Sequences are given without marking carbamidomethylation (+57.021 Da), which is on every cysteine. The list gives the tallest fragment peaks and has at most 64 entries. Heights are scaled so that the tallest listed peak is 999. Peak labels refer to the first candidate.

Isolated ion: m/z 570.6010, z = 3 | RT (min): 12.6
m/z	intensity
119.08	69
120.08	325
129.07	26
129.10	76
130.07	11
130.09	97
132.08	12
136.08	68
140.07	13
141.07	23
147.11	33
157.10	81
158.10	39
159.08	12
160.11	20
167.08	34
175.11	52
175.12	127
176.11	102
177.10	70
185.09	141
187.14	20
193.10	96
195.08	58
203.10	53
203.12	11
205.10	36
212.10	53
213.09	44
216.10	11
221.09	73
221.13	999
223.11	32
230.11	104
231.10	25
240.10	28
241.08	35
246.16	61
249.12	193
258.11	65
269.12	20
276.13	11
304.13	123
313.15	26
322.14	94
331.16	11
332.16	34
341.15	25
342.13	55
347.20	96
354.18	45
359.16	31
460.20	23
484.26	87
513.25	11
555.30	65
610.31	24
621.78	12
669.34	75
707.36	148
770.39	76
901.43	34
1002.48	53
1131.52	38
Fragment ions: 221.13 [a2]; 120.08 [immonium F]; 249.12 [b2]; 185.09 [TT-H2O internal]; 175.12 [y1]; 230.11 [TQ internal]; 347.20 [y3]; 484.26 [y4]; 770.39 [y7]; 669.34 [y6]; 258.11 [QE internal]; 555.30 [y5]; 246.16 [y2]; 203.10 [TT internal]; 212.10 [TQ-H2O internal]; 1002.48 [y9]; 175.11 [TT-CO internal]; 213.09 [ET-H2O internal]; 1131.52 [y10]; 901.43 [y8]; 332.16 [b3-H2O]; 359.16 [TQE internal]; 240.10 [QE-H2O internal]; 313.15 [TTQ-H2O internal]; 341.15 [TQE-H2O internal]; 231.10 [ET internal]; 460.20 [TTQE internal]; 621.78 [y11-NH3++]; 331.16 [TTQ internal]; 216.10 [TN internal]
Peptide: TFTTQETMTNAHTAR, probability 99%
Elemental formula: C70H112N22O26S
Monoisotopic mass: 1708.7839 Da
Precursor mass error: -1.6 ppm
Cleavages seen: 11 of 14
Organism: Vibrio anguillarum
Stretches of unproven order: T1-F2, T3-Q5
Looks chimeric with: GYTLPPHNSR/2 at m/z 571.29, with 221.09 [b2]; 322.14 [b3]; 513.25 [y4]; 610.31 [y5]; 707.36 [y6]

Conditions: Taxonomy: Vibrio anguillarum. The study examines how the fish pathogen Vibrio anguillarum adapts its proteome to conditions mimicking vibriosis: growth phase, oxidative stress, iron limitation and exposure to salmon serum (complement). Cell pellets and secretomes were profiled by label-free proteomics. enzyme=trypsin. Recorded with HCD fragmentation (instrument: Q Exactive).